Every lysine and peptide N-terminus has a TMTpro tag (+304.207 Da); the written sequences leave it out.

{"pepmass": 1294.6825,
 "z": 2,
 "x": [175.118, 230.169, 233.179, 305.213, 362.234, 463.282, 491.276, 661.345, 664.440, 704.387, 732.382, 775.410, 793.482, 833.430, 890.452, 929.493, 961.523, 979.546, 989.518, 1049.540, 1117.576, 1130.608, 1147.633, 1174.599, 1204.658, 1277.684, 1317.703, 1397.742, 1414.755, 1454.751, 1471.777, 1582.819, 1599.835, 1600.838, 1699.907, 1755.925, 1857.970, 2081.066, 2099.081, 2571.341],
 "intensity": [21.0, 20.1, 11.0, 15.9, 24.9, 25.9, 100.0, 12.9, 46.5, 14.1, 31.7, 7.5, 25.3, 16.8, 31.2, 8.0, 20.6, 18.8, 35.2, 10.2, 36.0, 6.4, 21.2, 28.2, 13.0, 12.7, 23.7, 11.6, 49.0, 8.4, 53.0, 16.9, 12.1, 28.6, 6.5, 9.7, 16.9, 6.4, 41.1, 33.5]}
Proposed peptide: GEP(+15.99)GATGVQGPP(+15.99)GPAGEEGKR
Estimated confidence: more likely than not, 75%
Neutral mass: 2587.350 Da
Ions assigned:
175.12 → y1
305.21 → intact tag
362.23 → b1
463.28 → a2
491.28 → b2
661.35 → b4
664.44 → y3
704.39 → a5
732.38 → b5
793.48 → y4
833.43 → b6
890.45 → b7
961.52 → a8
979.55 → y6
989.52 → b8
1049.54 → y19++
1117.58 → b9
1130.61 → y8-NH3
1147.63 → y8
1174.60 → b10
1204.66 → y9
1317.70 → y10
1414.76 → y11
1454.75 → y12-NH3
1471.78 → y12
1582.82 → y13-NH3
1599.84 → y13
1755.93 → y15
2081.07 → y19-NH3

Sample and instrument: Taxonomy: Mus musculus. The sample: strain: C57BL/6J; genotype: wild type; mixed in run: ages 6, 15, 24 and 30 months. Enzyme: trypsin. Spectra from Orbitrap Fusion Lumos.